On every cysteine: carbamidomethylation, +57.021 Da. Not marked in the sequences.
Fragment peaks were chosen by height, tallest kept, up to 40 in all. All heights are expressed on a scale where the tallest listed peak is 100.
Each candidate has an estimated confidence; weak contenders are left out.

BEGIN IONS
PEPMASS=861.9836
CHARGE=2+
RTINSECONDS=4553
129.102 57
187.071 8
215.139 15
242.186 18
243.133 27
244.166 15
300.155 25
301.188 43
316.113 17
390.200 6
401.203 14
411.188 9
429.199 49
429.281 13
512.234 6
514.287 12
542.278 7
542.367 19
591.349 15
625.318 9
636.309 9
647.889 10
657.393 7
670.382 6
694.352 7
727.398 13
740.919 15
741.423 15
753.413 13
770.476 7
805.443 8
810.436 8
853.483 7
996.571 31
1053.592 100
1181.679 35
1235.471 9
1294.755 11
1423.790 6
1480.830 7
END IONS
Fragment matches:
244.166 y2 +PK
301.188 y3 +G
429.281 y4 +K
542.367 y5 +L
657.393 y6 +D
770.476 y7 +L
996.571 y9 +PE
1053.592 y10 +G
1181.679 y11 +K
591.349 y11++
1294.755 y12 +L
647.889 y12++
1480.830 y14 +GE
740.919 y14++
805.443 y15++ +E
243.133 b2 +IE
300.155 b3 +G
429.199 b4 +E
542.278 b5 +L
670.382 b6 +K
727.398 b7 +G
129.102 y1-H2O
411.188 b4-H2O
215.139 a2
401.203 a4
514.287 a5
853.483 parent-NH3++
187.071 int. EG
242.186 int. LK
316.113 int. EGE
741.423 y14++ M+1
Shortlist:
1) IEGELKGPELDLKGPK | 0.99
Mods: none
Chemical formula: C77H131N19O25
Explained intensity: 90%
Taxon: Mus musculus
Stretches of unproven order: P8-E9, P15-K16

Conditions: Source species: Mus musculus. Cleavage enzyme: trypsin. Mass spectrometer: Orbitrap Exploris 480. Fragmentation method: HCD.